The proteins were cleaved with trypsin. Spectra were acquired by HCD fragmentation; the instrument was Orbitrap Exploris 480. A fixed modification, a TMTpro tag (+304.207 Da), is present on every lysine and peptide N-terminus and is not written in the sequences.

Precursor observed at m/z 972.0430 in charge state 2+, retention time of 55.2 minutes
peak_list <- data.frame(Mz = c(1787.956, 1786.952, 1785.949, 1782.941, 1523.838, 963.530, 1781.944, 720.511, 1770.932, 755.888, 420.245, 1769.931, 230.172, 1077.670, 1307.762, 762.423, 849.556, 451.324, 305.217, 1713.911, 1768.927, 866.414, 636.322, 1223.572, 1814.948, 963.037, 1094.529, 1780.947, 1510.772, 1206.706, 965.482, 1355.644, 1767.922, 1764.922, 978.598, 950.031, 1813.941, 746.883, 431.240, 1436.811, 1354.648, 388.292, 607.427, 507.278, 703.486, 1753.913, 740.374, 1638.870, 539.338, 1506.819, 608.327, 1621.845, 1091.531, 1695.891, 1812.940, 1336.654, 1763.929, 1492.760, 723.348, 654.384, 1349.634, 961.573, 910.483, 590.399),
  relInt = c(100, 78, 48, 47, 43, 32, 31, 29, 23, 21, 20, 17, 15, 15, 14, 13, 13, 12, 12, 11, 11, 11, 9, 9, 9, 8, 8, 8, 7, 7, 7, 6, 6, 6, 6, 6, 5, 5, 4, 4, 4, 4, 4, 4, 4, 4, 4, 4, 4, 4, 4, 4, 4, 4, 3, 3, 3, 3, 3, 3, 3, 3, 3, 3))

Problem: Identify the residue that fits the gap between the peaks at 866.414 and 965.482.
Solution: The gap amounts to 99.068; the matching residue is valine (V) at residue mass 99.068.

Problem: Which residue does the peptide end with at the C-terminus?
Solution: K (lysine).

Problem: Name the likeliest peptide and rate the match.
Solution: DSETEVEELRK - high, 99%

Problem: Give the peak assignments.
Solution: [(451.32, "y1"), (607.43, "y2"), (720.51, "y3"), (849.56, "y4"), (978.60, "y5"), (1077.67, "y6"), (539.34, "y6^2+"), (1206.71, "y7"), (1307.76, "y8"), (654.38, "y8^2+"), (1436.81, "y9"), (1523.84, "y10"), (762.42, "y10^2+"), (420.25, "b1"), (507.28, "b2"), (636.32, "b3"), (866.41, "b5"), (965.48, "b6"), (1094.53, "b7"), (1223.57, "b8"), (1336.65, "b9"), (1492.76, "b10"), (746.88, "b10^2+"), (590.40, "y2-NH3"), (703.49, "y3-NH3"), (961.57, "y5-NH3"), (1506.82, "y10-NH3"), (608.33, "a3"), (963.04, "precursor-H2O^2+"), (963.53, "precursor-NH3^2+"), (305.22, "tag ion")]

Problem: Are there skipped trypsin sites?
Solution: The missed-cleavage count is 1, with no cut after R10.

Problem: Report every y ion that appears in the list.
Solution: y1, y2, y3, y4, y5, y6, y7, y8, y9 and y10.

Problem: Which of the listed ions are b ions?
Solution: b1, b2, b3, b5, b6, b7, b8, b9 and b10.